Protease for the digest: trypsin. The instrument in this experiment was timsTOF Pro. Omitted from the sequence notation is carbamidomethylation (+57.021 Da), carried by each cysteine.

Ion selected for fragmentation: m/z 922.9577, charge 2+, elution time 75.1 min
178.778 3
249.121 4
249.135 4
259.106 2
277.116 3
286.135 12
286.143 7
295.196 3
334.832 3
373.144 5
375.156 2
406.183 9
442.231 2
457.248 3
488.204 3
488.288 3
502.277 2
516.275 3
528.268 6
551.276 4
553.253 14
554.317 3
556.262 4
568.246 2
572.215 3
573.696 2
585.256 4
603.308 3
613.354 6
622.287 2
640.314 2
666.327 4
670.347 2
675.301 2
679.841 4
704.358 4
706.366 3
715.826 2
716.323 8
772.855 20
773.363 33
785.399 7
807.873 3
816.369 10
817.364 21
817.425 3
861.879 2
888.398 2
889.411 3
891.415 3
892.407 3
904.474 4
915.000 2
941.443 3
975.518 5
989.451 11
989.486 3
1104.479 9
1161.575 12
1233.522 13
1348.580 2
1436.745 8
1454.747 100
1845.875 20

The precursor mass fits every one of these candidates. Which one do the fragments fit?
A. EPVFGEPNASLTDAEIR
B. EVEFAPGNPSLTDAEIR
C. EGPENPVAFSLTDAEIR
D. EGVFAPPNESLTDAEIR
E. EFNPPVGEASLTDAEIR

E, that is, EFNPPVGEASLTDAEIR.

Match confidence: 0.99
Explained peaks: 249.12 [a2] | 259.11 [b2-H2O] | 277.12 [b2] | 373.14 [b3-H2O] | 488.29 [y4] | 568.25 [b5-NH3] | 585.26 [b5] | 603.31 [y5] | 666.33 [b6-H2O] | 670.35 [y13-H2O²⁺] | 704.36 [y6] | 817.43 [y7] | 904.47 [y8] | 941.44 [b9] | 975.52 [y9] | 1161.58 [y11] | 1436.75 [y14-H2O] | 1454.75 [y14]